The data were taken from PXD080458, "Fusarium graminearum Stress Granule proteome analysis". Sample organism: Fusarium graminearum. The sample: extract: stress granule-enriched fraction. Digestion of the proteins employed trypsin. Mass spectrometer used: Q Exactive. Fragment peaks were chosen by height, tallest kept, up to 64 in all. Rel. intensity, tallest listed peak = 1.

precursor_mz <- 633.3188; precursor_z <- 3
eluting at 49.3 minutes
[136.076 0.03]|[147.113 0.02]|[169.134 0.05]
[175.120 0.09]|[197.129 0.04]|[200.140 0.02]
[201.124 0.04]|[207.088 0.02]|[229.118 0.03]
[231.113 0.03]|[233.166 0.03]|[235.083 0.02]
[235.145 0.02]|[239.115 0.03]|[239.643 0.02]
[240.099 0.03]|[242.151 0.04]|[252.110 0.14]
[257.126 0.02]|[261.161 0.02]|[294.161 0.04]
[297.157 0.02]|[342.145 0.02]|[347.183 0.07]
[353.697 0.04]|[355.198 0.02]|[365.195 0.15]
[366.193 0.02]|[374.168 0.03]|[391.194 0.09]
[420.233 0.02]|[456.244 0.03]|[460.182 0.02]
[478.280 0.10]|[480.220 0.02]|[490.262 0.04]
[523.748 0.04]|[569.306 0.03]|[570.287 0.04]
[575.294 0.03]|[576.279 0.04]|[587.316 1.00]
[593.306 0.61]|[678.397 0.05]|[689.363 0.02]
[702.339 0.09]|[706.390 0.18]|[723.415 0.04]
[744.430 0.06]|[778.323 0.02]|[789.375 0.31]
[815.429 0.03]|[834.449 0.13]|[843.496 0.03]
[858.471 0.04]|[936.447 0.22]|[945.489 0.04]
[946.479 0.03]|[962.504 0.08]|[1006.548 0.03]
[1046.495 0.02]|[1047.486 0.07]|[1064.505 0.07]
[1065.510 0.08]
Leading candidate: HNILDLQQFSDPVSER
Confidence: 99%
Modified residues: none
Molecular formula: C82H128N24O28
Monoisotopic mass: 1896.9330 Da
Cleavages seen: 13 of 15
Protein: ACT domain-containing protein (FUG_LOCUS237157, A0A2H3H4M6)
Position in protein: 30-45
Species: Gibberella zeae
Residues the ladder does not order: H1-N2, S14-E15
Ion assignments:
[136.076 0.03] "n/a"|[147.113 0.02] "n/a"|[169.134 0.05] "PV-28 internal"
[175.120 0.09] "y1"|[197.129 0.04] "PV internal"|[200.140 0.02] "n/a"
[201.124 0.04] "LD-28 internal"|[207.088 0.02] "n/a"|[229.118 0.03] "LD internal"
[231.113 0.03] "n/a"|[233.166 0.03] "n/a"|[235.083 0.02] "b2-17"
[235.145 0.02] "n/a"|[239.115 0.03] "n/a"|[239.643 0.02] "b4^2+"
[240.099 0.03] "n/a"|[242.151 0.04] "LQ internal"|[252.110 0.14] "b2"
[257.126 0.02] "QQ internal"|[261.161 0.02] "n/a"|[294.161 0.04] "y5^2+"
[297.157 0.02] "b5^2+"|[342.145 0.02] "n/a"|[347.183 0.07] "b3-18"
[353.697 0.04] "b6^2+"|[355.198 0.02] "n/a"|[365.195 0.15] "b3"
[366.193 0.02] "n/a"|[374.168 0.03] "y3-17"|[391.194 0.09] "y3"
[420.233 0.02] "n/a"|[456.244 0.03] "NILD internal"|[460.182 0.02] "n/a"
[478.280 0.10] "b4"|[480.220 0.02] "n/a"|[490.262 0.04] "y4"
[523.748 0.04] "y9-18^2+"|[569.306 0.03] "y5-18"|[570.287 0.04] "y5-17"
[575.294 0.03] "b5-18"|[576.279 0.04] "b5-17"|[587.316 1.00] "y5"
[593.306 0.61] "b5"|[678.397 0.05] "a6"|[689.363 0.02] "b6-17"
[702.339 0.09] "y6"|[706.390 0.18] "b6"|[723.415 0.04] "n/a"
[744.430 0.06] "n/a"|[778.323 0.02] "n/a"|[789.375 0.31] "y7"
[815.429 0.03] "n/a"|[834.449 0.13] "b7"|[843.496 0.03] "n/a"
[858.471 0.04] "n/a"|[936.447 0.22] "y8"|[945.489 0.04] "b8-17"
[946.479 0.03] "n/a"|[962.504 0.08] "b8"|[1006.548 0.03] "n/a"
[1046.495 0.02] "y9-18"|[1047.486 0.07] "y9-17"|[1064.505 0.07] "y9"
[1065.510 0.08] "y9 13C"